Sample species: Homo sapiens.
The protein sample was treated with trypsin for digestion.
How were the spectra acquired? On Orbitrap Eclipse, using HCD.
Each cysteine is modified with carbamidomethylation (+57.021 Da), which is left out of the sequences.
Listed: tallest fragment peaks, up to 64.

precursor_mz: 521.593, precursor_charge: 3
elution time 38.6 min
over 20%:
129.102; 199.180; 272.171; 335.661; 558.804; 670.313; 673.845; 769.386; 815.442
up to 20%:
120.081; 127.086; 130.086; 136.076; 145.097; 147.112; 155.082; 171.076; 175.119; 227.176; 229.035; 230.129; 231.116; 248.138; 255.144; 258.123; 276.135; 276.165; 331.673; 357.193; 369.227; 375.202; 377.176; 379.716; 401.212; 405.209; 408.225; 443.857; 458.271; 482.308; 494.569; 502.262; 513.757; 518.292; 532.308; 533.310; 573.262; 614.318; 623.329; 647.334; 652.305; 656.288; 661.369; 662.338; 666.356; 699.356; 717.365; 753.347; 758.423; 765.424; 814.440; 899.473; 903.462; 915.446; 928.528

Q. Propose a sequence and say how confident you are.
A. ESTELRAEEIETR (99%)

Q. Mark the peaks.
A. 175.12 = y(1) +R, 276.17 = y(2) +T, 405.21 = y(3) +E, 518.29 = y(4) +I, 647.33 = y(5) +E, 502.26 = y(8)++ +RAE, 558.80 = y(9)++ +L, 623.33 = y(10)++ +E, 673.85 = y(11)++ +T, 717.37 = y(12)++ +S, 614.32 = y(10)-H2O++, 769.39 = b(7)-H2O

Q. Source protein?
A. Liprin-alpha-4 (PPFIA4, O75335), residues 595 to 607.

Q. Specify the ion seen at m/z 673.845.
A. The ion observed at m/z 673.845 is y(11)++. It represents the last 11 residues (TELRAEEIETR), charge 2+.

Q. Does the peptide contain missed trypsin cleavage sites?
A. Yes; the enzyme missed 1, after R6.